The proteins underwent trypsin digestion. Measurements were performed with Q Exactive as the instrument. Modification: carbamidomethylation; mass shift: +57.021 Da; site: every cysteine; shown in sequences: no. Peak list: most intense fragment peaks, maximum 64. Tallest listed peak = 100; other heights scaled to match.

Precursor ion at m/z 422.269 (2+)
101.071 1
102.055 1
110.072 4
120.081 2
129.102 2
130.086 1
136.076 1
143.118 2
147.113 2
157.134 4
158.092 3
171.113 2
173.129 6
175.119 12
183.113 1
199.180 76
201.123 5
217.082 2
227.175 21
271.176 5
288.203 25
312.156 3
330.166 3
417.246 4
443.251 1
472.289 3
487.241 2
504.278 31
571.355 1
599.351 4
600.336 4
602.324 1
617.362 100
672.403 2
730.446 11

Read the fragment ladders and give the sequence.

For precursor m/z 422.269 and charge 2+: neutral mass 842.523 Da.

y series, reading in from the C-terminus, initial value water plus a proton (19.018):
y1 175.119: +156.101 = R
y2 288.203: +113.084 = L/I
y3 417.246: +129.043 = E
y4 504.278: +87.032 = S
y5 617.362: +113.084 = L/I
y6 730.446: +113.084 = L/I
Final y -> MH+: 113.08 = L/I

LIISELR, calculated mass 842.523 Da, is the peptide that was matched. Telling L from I takes more than these masses.

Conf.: 0.99
Peak annotations:
mz,ion
102.055,imm. E
158.092,y1-NH3
173.129,int IS-CO
175.119,y1
183.113,int IS-H2O
199.180,a2
201.123,int IS
217.082,int SE
227.175,b2
271.176,y2-NH3
288.203,y2
312.156,int ISE-H2O
330.166,int ISE
417.246,y3
443.251,int IISE
504.278,y4
599.351,y5-H2O
600.336,y5-NH3
617.362,y5
730.446,y6